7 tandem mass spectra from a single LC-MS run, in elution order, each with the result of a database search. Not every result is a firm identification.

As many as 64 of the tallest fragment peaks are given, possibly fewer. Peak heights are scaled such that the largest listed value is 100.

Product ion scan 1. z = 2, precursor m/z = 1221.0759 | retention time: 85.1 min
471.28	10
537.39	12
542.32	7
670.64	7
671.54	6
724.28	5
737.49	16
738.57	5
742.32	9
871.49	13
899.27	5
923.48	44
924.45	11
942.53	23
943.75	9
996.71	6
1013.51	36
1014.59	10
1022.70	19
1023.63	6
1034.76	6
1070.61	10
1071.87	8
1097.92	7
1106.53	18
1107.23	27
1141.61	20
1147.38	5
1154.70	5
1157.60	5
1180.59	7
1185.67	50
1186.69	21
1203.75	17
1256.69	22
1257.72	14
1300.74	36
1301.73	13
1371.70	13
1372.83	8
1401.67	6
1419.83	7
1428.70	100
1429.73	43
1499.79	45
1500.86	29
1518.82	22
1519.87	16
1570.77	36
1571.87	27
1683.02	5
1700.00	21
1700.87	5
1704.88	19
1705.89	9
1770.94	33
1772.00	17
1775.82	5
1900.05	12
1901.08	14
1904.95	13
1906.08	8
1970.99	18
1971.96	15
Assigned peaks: 537.39 is y4; 737.49 is y6 +AE; 923.48 is y8 +GE; 1022.70 is y9 +V; 1185.67 is y10 +Y; 1300.74 is y11 +D; 1371.70 is y12 +A; 1428.70 is y13 +G; 1499.79 is y14 +A; 1570.77 is y15 +A; 1700.00 is y16 +E; 1770.94 is y17 +A; 1900.05 is y18 +E; 1970.99 is y19 +A; 1106.53 is y21²⁺ +KI; 471.28 is b4; 542.32 is b5 +A; 742.32 is b7 +EA; 871.49 is b8 +E; 942.53 is b9 +A; 1013.51 is b10 +A; 1070.61 is b11 +G; 1141.61 is b12 +A; 1256.69 is b13 +D; 1419.83 is b14 +Y; 1518.82 is b15 +V; 1704.88 is b17 +GE; 1775.82 is b18 +A; 1904.95 is b19 +E; 1034.76 is b20²⁺ +Y; 996.71 is b10-NH3; 1401.67 is b14-H2O; 738.57 is y6+i; 1014.59 is b10+i; 1023.63 is y9+i; 1186.69 is y10+i; 1257.72 is b13+i; 1301.73 is y11+i; 1372.83 is y12+i; 1429.73 is y13+i; 1500.86 is y14+i; 1519.87 is b15+i; 1571.87 is y15+i; 1700.87 is y16+i; 1705.89 is b17+i; 1772.00 is y17+i; 1901.08 is y18+i; 1906.08 is b19+i; 1971.96 is y19+i
Suggested sequence: [+57.0215]-GDKIAEAEAAGADYVGEAEYVQK
Estimated probability: 70%

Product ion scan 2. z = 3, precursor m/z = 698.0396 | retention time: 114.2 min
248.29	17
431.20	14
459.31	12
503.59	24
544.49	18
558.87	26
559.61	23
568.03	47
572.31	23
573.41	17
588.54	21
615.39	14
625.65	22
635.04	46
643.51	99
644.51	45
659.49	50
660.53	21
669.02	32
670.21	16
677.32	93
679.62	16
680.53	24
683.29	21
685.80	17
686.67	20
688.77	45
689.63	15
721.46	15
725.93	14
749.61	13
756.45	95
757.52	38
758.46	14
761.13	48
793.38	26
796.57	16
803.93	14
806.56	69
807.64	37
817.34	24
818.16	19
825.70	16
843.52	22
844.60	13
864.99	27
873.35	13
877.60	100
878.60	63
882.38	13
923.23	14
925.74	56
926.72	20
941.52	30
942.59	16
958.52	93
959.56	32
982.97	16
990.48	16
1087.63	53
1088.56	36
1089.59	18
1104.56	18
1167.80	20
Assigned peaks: 248.29 is y2 +TK; 588.54 is y5 +QLV; 659.49 is y6 +A; 806.56 is y7 +F; 877.60 is y8 +A; 503.59 is y9²⁺ +K; 568.03 is y10²⁺ +E; 625.65 is y11²⁺ +D; 669.02 is y12²⁺ +S; 761.13 is y14²⁺ +AI; 882.38 is y16²⁺ +EI; 459.31 is b4; 572.31 is b5 +I; 756.45 is b7 +AI; 843.52 is b8 +S; 958.52 is b9 +D; 1087.63 is b10 +E; 544.49 is b10²⁺; 923.23 is b17²⁺; 635.04 is b12-H2O²⁺; 615.39 is a6; 817.34 is b15²⁺ or y15²⁺; 660.53 is y6+i; 757.52 is b7+i; 807.64 is y7+i; 844.60 is b8+i; 878.60 is y8+i; 959.56 is b9+i; 1088.56 is b10+i
Suggested sequence: M[+15.9949]LS[-18.0106]EIAISDEKAFAQLVTK
Estimated probability: 60%
Competing matches: M[+15.9949]LSE[-18.0106]IAISDEKAFAQLVTK (confidence 15%)

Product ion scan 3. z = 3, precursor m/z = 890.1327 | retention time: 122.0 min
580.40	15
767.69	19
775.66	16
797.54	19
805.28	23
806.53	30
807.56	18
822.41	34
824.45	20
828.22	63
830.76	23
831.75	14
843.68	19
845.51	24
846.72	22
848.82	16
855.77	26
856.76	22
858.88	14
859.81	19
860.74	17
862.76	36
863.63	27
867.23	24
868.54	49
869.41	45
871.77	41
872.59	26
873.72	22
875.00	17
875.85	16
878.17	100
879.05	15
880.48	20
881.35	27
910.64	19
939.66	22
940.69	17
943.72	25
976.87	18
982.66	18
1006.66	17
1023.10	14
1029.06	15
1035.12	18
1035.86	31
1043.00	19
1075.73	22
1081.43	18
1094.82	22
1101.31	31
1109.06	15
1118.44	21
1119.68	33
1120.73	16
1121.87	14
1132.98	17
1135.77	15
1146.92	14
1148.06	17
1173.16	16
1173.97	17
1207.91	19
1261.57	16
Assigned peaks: 830.76 is y7; 943.72 is y8 +L; 775.66 is y13²⁺; 1173.97 is y20²⁺; 580.40 is b5; 806.53 is b7 +II; 1006.66 is b9 +EA; 1119.68 is b10 +I; 807.56 is b7+i; 831.75 is y7+i; 1120.73 is b10+i
Suggested sequence: ANHEQIIEAIKEM[+31.9898]SVLELNDLVK
Estimated probability: 85%
Mass error: -1.0 ppm
Cleavages seen: 7 of 22
Protein: Large ribosomal subunit protein bL12 (rplL, A6QEJ2)
Organism: Staphylococcus aureus

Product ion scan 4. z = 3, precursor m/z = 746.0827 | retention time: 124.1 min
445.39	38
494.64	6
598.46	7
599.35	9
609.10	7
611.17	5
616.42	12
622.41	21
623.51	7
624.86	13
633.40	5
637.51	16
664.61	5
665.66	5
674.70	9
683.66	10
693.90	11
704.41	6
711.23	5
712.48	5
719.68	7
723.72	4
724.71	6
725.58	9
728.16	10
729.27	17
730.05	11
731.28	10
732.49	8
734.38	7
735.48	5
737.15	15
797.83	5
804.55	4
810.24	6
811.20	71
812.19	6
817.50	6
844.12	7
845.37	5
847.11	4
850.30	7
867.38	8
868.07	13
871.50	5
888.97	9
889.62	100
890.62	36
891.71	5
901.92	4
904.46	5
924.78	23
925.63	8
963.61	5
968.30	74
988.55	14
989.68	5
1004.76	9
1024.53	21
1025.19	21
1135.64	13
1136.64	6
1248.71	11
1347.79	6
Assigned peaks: 622.41 is y5; 889.62 is y8 +PGL; 445.39 is y8²⁺; 988.55 is y9 +V; 609.10 is y11²⁺ +DI; 637.51 is y12²⁺ +G; 693.90 is y13²⁺ +I; 811.20 is y15²⁺ +YA; 924.78 is y17²⁺ +NI; 968.30 is y18²⁺ +S; 1024.53 is y19²⁺ +I; 683.66 is y19³⁺; 616.42 is b6; 963.61 is b9 +YAI; 1135.64 is b11 +GD; 1248.71 is b12 +I; 624.86 is b12²⁺; 1347.79 is b13 +V; 674.70 is b13²⁺; 598.46 is b6-H2O; 599.35 is b6-NH3; 623.51 is y5+i; 890.62 is y8+i; 989.68 is y9+i; 1136.64 is b11+i
Suggested sequence: TSISNIYAIGDIVPGLPLAH[+57.0215]K
Estimated probability: 65%

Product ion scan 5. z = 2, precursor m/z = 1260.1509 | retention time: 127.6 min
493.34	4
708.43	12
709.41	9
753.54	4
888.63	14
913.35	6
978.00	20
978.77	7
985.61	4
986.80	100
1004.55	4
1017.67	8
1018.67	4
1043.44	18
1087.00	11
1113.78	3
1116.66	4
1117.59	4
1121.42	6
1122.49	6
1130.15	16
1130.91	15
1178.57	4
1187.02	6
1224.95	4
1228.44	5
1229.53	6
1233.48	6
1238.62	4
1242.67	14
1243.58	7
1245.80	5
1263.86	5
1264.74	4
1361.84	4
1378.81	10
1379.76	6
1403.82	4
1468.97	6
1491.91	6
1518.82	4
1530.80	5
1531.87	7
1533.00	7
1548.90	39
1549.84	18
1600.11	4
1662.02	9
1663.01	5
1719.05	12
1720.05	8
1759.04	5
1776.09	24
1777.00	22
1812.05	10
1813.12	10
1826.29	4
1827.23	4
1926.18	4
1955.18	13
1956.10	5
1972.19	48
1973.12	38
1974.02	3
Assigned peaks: 708.43 is y6; 1017.67 is y8 +H[+57.0215]D; 1116.66 is y9 +V; 1263.86 is y10 +F; 1378.81 is y11 +D; 1491.91 is y12 +L; 1548.90 is y13 +G; 1662.02 is y14 +I; 1719.05 is y15 +G; 1776.09 is y16 +G; 888.63 is y16²⁺; 1972.19 is y18 +PV; 986.80 is y18²⁺; 1043.44 is y19²⁺ +L; 1087.00 is y20²⁺ +S; 1130.15 is y21²⁺ +S; 1187.02 is y22²⁺ +L; 1403.82 is b14; 1812.05 is b17 +VH[+57.0215]D; 1926.18 is b18 +N; 1245.80 is y10-H2O; 1361.84 is y11-NH3; 1531.87 is y13-NH3; 1759.04 is y16-NH3; 1113.78 is a12; 1955.18 is y18-NH3 or a19; 1018.67 is y8+i; 1264.74 is y10+i; 1379.76 is y11+i; 1533.00 is y13-NH3+i; 1549.84 is y13+i; 1663.01 is y14+i; 1720.05 is y15+i; 1777.00 is y16+i; 1813.12 is b17+i; 1973.12 is y18+i
Suggested sequence: FLSSLPVGGIGLDFVH[+57.0215]DNGYNLK
Estimated probability: 35%
Competing matches: FLSSLPVGGLGLDFVH[+57.0215]DNGYNLK (confidence 35%); FLSSLPVGGIGLDFVHD[+57.0215]NGYNLK (confidence 10%)

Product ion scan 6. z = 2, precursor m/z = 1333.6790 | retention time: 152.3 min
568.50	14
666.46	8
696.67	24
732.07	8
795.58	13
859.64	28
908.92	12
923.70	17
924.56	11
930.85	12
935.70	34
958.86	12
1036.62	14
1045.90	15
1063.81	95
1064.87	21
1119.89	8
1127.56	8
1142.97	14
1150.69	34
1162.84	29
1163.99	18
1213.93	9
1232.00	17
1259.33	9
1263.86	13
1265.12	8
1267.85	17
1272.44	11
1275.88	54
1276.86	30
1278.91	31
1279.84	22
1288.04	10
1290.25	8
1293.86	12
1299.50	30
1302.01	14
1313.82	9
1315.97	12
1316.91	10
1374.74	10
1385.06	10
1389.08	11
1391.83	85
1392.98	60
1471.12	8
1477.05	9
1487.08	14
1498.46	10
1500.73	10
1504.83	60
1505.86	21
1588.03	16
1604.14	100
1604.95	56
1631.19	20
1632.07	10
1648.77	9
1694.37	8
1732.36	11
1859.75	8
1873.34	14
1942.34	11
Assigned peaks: 935.70 is y8; 1063.81 is y9 +K; 1162.84 is y10 +V; 1275.88 is y11 +I; 1389.08 is y12 +I; 1631.19 is y14 +NQ; 1873.34 is y16 +EI; 666.46 is b5; 923.70 is b7 +QE; 1036.62 is b8 +I; 1150.69 is b9 +N; 1278.91 is b10 +Q; 1391.83 is b11 +I; 1504.83 is b12 +I; 1604.14 is b13 +V; 1732.36 is b14 +K; 1942.34 is b16 +PL; 1374.74 is b11-NH3; 1487.08 is b12-H2O; 1232.00 is y21²⁺ or b20²⁺; 924.56 is b7+i; 1064.87 is y9+i; 1163.99 is y10+i; 1276.86 is y11+i; 1279.84 is b10+i; 1392.98 is b11+i; 1505.86 is b12+i; 1604.95 is b13+i; 1632.07 is y14+i
Suggested sequence: [+57.0215]-M[+15.9949]SQVFQEINQIIVKPLDEIYAD
Estimated probability: 70%

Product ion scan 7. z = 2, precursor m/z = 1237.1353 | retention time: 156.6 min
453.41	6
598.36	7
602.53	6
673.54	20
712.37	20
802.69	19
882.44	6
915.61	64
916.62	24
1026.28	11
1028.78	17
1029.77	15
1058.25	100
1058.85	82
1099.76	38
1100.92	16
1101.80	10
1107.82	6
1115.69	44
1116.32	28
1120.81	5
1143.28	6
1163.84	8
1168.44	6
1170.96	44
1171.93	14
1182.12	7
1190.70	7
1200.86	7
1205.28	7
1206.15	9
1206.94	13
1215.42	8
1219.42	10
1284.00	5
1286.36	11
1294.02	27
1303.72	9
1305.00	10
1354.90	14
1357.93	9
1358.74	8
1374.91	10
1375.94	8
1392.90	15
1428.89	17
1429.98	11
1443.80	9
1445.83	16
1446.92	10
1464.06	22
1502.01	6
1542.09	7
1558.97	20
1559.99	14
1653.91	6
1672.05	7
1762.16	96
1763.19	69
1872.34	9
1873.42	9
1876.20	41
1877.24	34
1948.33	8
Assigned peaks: 602.53 is y6; 673.54 is y7 +A; 802.69 is y8 +E; 915.61 is y9 +L; 1028.78 is y10 +I; 1099.76 is y11 +A; 1170.96 is y12 +A; 1284.00 is y13 +L; 1354.90 is y14 +A; 1502.01 is y15 +M[+15.9949]; 1762.16 is y17 +PY; 1876.20 is y18 +N; 1058.25 is y21²⁺ +PAA; 1115.69 is y22²⁺ +D; 598.36 is b6; 712.37 is b7 +N; 1190.70 is b11; 1303.72 is b12 +L; 1374.91 is b13 +A; 1445.83 is b14 +A; 1558.97 is b15 +I; 1672.05 is b16 +L; 1428.89 is b14-NH3; 1653.91 is b16-H2O; 916.62 is y9+i; 1029.77 is y10+i; 1100.92 is y11+i; 1171.93 is y12+i; 1375.94 is b13+i; 1429.98 is b14-NH3+i; 1446.92 is b14+i; 1559.99 is b15+i; 1763.19 is y17+i; 1877.24 is y18+i
Suggested sequence: [+57.0215]-SVDPAANPYM[+15.9949]ALAAILEAGLDGIK
Estimated probability: 50%

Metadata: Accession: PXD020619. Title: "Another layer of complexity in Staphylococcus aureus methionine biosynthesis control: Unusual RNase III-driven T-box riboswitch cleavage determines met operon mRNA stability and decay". Organism of origin: Staphylococcus aureus subsp. aureus str. Newman. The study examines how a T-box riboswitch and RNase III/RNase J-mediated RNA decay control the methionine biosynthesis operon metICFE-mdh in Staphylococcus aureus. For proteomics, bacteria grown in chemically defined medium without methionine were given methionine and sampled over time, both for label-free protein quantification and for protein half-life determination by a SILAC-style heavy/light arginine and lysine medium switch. The sample: strain: Newman; material: cells; medium: chemically defined medium without methionine; treatment: methionine addition after methionine deprivation; dose: 10 mM methionine; time: 60 min after methionine addition; method: Orbitrap Elite, label-free. The proteins underwent trypsin digestion. Fragmentation = CID. Fragment m/z values are accurate only to about 0.5.